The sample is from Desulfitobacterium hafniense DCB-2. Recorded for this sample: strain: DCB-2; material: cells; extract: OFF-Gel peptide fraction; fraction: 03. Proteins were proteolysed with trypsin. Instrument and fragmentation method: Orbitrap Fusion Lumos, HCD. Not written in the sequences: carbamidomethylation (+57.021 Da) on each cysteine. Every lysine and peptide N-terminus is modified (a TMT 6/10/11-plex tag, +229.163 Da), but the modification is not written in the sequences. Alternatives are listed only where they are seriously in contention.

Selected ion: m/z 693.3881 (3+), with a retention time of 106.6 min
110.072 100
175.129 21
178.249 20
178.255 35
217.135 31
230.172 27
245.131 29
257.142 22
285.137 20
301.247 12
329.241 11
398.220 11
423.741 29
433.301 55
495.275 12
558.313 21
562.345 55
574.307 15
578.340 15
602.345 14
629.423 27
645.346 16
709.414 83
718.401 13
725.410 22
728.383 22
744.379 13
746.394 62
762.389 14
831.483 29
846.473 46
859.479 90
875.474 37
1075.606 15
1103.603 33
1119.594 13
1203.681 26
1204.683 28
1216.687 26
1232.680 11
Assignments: nothing assigned
Top hit: unassigned